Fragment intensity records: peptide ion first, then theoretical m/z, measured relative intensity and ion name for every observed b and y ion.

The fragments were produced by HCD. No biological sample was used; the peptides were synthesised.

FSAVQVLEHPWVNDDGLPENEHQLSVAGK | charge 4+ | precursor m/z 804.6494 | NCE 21
147.113 1 y1
204.134 2 y2
235.108 32 b2
275.171 2 y3
306.145 25 b3
405.213 30 b4
420.240 1 y8²⁺
506.267 2 b9²⁺
533.272 12 b5
541.783 2 y10²⁺
608.290 2 y17³⁺
632.340 11 b6
647.833 4 b11²⁺
654.831 31 y12²⁺
697.367 5 b12²⁺
735.691 15 y20³⁺
739.884 8 y14²⁺
745.424 5 b7
754.388 2 b13²⁺
781.377 13 y21³⁺
797.397 7 y15²⁺
811.902 2 b14²⁺
824.391 18 y22³⁺
854.910 6 y16²⁺
862.086 39 y23³⁺
869.415 3 b15²⁺
874.467 3 b8
881.414 2 b23³⁺
895.109 43 y24³⁺
897.926 3 b16²⁺
911.932 14 y17²⁺
937.795 100 y25³⁺
954.468 5 b17²⁺
961.466 4 y18²⁺
970.818 39 y26³⁺
994.497 65 y27³⁺
1004.821 2 b27³⁺
1011.526 6 b9
1023.507 21 y28³⁺
1023.828 39 b28³⁺
1103.032 8 y20²⁺
1308.654 5 y12
1393.726 1 b12

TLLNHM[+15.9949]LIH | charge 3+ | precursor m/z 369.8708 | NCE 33
156.077 100 y1
215.139 7 b2
269.161 11 y2
333.673 5 y5²⁺
382.245 6 y3
390.695 4 y6²⁺
529.280 3 y4
666.339 2 y5
780.382 1 y6

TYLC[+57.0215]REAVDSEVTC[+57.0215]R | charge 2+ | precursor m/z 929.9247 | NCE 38
175.119 44 y1
265.118 43 b2
335.150 7 y2
378.202 10 b3
436.197 10 y3
535.266 29 y4
694.334 15 b5
741.327 7 y12²⁺
751.340 100 y6
823.377 9 b6
866.367 29 y7
965.436 24 y8
993.482 6 b8
1036.473 32 y9
1108.509 66 b9
1165.515 28 y10
1324.584 28 b11
1423.652 8 b12
1524.700 6 b13